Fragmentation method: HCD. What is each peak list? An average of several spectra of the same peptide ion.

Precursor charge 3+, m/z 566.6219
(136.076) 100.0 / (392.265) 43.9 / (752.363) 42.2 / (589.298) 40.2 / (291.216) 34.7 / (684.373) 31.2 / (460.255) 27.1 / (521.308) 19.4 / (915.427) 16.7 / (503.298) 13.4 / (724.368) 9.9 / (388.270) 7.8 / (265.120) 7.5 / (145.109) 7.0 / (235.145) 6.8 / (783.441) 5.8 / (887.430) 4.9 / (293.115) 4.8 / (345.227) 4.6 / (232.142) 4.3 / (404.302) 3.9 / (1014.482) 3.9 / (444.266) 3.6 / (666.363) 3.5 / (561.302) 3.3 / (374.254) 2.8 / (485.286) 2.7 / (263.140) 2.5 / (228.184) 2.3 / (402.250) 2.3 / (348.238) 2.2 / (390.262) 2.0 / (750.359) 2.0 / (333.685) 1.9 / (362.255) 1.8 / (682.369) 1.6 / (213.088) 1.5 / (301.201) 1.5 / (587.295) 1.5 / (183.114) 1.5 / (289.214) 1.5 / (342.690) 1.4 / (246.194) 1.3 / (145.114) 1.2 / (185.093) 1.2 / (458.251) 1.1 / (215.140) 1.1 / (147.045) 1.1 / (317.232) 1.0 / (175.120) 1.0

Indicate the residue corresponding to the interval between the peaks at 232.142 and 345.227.
The gap comes to 113.085. The residue that fits is leucine or isoleucine (L/I), residue mass 113.084.

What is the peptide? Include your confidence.
(itraq4)-SIDEYYVYETK(itraq4) (almost certain)

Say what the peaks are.
- 291.216: y1
- 392.265: y2
- 521.308: y3
- 684.373: y4
- 342.690: y4++
- 783.441: y5
- 232.142: b1
- 345.227: b2
- 460.255: b3
- 589.298: b4
- 752.363: b5
- 915.427: b6
- 374.254: y2-H2O
- 503.298: y3-H2O
- 666.363: y4-H2O
- 333.685: y4-H2O++
- 317.232: a2
- 561.302: a4
- 724.368: a5
- 887.430: a6
- 235.145: int. YV-CO
- 263.140: int. YV
- 265.120: int. EY-CO
- 293.115: int. EY
- 136.076: imm Y
- 145.109: intact tag

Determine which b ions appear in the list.
b1, b2, b3, b4, b5 and b6.

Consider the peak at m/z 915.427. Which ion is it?
m/z 915.427: b6, the first 6 residues (SIDEYY), charge 1+.

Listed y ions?
y1, y2, y3, y4 and y5.